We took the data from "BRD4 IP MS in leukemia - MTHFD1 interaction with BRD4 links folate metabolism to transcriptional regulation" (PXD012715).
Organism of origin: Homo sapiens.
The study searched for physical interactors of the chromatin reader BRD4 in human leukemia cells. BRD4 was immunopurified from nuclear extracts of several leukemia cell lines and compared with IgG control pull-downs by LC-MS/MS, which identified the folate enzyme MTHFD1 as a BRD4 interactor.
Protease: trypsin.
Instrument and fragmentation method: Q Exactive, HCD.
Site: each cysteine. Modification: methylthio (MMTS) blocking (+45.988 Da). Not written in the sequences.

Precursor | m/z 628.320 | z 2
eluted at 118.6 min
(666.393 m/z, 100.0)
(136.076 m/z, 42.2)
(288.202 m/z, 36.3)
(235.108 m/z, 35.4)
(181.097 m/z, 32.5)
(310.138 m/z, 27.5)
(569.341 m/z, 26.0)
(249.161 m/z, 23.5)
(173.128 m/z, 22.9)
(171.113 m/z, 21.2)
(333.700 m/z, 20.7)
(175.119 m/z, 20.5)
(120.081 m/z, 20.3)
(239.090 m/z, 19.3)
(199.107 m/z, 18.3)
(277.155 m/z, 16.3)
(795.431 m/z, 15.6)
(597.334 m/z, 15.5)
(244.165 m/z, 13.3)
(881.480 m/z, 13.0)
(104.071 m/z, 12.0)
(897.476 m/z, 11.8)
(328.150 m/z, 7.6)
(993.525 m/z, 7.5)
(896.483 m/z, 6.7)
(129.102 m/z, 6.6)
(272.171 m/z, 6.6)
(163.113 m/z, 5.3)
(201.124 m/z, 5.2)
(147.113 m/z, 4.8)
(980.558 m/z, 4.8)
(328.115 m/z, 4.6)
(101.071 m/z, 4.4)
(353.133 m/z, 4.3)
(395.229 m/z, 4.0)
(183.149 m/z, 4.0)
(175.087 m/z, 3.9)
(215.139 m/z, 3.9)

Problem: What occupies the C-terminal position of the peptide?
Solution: R = arginine.

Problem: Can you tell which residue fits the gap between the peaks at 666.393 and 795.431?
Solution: Gap: 129.038 | Match: glutamate (E) | Residue mass: 129.043

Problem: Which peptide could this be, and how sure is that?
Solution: DFPTEPPSLPR (prob. 0.99)

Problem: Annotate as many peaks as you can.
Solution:
120.081	imm(F)
171.113	int(PT-CO)
173.128	int(SL-CO)
175.119	y1
181.097	int(PT-H2O)
199.107	int(PT)
201.124	int(SL)
235.108	a2
272.171	y2
310.138	int(PTE-H2O)
328.150	int(PTE)
333.700	y6^2
395.229	int(PPSL)
569.341	y5
666.393	y6
795.431	y7
896.483	y8